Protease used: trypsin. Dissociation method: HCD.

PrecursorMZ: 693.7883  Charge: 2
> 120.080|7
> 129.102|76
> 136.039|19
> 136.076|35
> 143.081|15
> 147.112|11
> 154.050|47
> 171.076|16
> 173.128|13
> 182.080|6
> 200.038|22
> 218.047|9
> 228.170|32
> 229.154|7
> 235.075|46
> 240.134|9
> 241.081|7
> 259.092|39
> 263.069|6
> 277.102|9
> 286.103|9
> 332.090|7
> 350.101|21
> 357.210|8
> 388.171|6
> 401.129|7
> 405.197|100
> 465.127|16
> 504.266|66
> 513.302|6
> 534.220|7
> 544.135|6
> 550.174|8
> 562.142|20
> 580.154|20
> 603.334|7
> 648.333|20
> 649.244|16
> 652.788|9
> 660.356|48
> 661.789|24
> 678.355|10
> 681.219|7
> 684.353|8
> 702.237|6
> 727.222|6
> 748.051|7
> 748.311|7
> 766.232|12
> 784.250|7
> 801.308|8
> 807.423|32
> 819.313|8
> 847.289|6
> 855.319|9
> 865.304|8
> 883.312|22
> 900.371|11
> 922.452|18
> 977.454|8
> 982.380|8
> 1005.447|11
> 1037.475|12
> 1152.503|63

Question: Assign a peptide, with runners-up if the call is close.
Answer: SM[Oxidation]DDDFGVVKEE, probability 99%

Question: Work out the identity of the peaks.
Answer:
| m/z | ion |
|---|---|
| 405.197 | y3 |
| 504.266 | y4 |
| 1152.503 | y10 |
| 660.356 | y6 |
| 235.075 | b2 |
| 259.092 | y2-H2O |
| 228.170 | internal-VK |
| 807.423 | y7 |
| 661.789 | precursor-CH4SO^2 |
| 883.312 | b8 |
| 350.101 | b3 |
| 562.142 | b5-H2O |
| 580.154 | b5 |
| 922.452 | y8 |
| 171.076 | b2-CH4SO |
| 465.127 | b4 |
| 766.232 | b7-H2O |
| 1037.475 | y9 |
| 277.102 | y2 |
| 286.103 | b3-CH4SO |
| 855.319 | a8 |
| 357.210 | internal-VKE |
| 819.313 | b8-CH4SO |
| 982.380 | b9 |
| 865.304 | b8-H2O |
| 401.129 | b4-CH4SO |
| 784.250 | b7 |
| 603.334 | y5 |
| 120.080 | immonium F |
| 332.090 | b3-H2O |
| 263.069 | internal-M[Oxidation]D |
| 388.171 | y3-NH3 |
| 727.222 | b6 |

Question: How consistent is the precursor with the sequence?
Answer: The theoretical m/z is 693.7901, which gives an error of -2.6 ppm.

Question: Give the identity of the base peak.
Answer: Ion y3 is the peak at m/z 405.197: the last 3 residues (KEE), charge 1+.

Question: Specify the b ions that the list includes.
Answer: b2, b3, b4, b5, b6, b7, b8 and b9.

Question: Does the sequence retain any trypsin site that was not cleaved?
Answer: 1, namely after K10.